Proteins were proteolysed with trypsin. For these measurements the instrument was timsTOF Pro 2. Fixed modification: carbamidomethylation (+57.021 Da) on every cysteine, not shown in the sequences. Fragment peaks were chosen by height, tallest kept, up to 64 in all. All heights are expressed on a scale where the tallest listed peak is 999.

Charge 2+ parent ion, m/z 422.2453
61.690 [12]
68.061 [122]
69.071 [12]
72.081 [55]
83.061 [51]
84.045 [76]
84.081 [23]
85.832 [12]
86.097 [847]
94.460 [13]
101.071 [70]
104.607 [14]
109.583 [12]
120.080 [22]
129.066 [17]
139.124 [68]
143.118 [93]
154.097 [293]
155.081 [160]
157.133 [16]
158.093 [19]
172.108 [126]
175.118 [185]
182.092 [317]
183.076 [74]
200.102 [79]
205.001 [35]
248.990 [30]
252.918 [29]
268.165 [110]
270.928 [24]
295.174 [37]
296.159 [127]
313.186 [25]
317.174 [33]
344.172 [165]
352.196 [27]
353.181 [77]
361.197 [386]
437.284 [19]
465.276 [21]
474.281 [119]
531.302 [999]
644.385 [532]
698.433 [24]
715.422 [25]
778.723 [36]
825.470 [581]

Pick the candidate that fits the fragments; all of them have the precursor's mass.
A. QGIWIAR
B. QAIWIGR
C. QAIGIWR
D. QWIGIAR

QAIGIWR, labeled C.

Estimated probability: 99%
Interpreted peaks:
  84.045 imm. Q-NH3
  86.097 imm. L/I
  101.071 a1
  158.093 y1-NH3
  172.108 a2
  175.118 y1
  182.092 b2-H2O
  183.076 b2-NH3
  200.102 b2
  295.174 b3-H2O
  296.159 b3-NH3
  313.186 b3
  344.172 y2-NH3
  352.196 b4-H2O
  353.181 b4-NH3
  361.197 y2
  465.276 b5-H2O
  474.281 y3
  531.302 y4
  644.385 y5
  715.422 y6